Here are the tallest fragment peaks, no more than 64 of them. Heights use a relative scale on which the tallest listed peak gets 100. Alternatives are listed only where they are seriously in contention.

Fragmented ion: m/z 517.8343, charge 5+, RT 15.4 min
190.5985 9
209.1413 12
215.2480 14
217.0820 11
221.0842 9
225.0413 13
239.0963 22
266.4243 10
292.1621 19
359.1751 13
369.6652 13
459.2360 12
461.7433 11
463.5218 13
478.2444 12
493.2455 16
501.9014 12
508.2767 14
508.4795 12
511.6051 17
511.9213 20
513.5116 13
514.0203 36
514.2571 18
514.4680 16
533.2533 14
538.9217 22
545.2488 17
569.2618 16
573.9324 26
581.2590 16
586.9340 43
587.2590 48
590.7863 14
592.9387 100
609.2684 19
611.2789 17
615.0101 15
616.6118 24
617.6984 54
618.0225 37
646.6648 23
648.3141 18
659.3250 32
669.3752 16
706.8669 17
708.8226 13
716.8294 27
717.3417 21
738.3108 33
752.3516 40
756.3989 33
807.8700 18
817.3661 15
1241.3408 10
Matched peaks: 292.1621 (b2), 369.6652 (b6++), 501.9014 (y14+++), 573.9324 (y16+++), 590.7863 (y11++), 592.9387 (y17+++), 609.2684 (b5), 616.6118 (y18+++), 659.3250 (y12++), 669.3752 (y6), 716.8294 (y13++), 738.3108 (b6), 752.3516 (y14++), 756.3989 (y7), 807.8700 (y15-H2O++)
Shortlist:
1. YKMADEAGSEADHEGTHSTKRGHA - probable, 90%
Mods: none
Precursor mass error: -0.4 ppm
Bond coverage: 11 of 23
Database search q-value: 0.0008
From protein: Fibrinogen alpha chain (FGA, P02671)

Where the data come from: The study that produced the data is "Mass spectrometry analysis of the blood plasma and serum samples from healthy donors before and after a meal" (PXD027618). In terms of species, the sample is from Homo sapiens. The workflow contained no protease digestion step. The spectra were recorded on Q Exactive HF.